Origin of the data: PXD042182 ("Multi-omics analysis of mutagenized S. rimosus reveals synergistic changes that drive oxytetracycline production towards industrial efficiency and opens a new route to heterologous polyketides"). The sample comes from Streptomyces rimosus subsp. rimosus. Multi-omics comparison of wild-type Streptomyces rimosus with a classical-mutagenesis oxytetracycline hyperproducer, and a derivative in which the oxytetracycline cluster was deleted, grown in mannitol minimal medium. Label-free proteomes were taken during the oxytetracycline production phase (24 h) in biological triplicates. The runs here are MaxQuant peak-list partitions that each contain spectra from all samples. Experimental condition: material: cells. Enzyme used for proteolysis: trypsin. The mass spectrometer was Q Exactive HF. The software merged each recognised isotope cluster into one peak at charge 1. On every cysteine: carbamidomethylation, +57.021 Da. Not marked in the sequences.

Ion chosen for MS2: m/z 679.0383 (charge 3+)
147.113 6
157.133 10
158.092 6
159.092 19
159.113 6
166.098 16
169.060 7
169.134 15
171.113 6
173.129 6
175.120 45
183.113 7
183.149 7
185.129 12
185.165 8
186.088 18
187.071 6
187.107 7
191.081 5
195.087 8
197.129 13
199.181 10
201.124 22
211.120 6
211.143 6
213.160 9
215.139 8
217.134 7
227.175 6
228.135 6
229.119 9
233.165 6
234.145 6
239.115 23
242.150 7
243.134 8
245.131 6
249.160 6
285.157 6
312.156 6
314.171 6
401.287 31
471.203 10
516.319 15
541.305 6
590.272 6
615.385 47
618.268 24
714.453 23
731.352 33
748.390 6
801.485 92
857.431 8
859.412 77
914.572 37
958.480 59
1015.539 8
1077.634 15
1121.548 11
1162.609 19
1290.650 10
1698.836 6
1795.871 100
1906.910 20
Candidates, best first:
- DFAHFIQVYLSVVDLIR | 99%
PTMs: none
Molecular formula: C97H147N23O25
Calculated monoisotopic mass: 2034.0938 Da
Organism: Streptomyces rimosus
Peak assignments: y7 801.485; b7 859.412; b8 958.480; y5 615.385; y1 175.120; y8 914.572; b6 731.352; y3 401.287; b5 618.268; y6 714.453; LS internal 201.124; y9 1077.634; y4 516.319; b9 1121.548; b4 471.203; LI-28 internal 199.181; DL internal 229.119; SV internal 187.107; LS-18 internal 183.113; IQ internal 242.150; SV-28 internal 159.113; a5 590.272; LI internal 227.175; LS-28 internal 173.129; QV internal 228.135; VVD internal 314.171; y1-17 158.092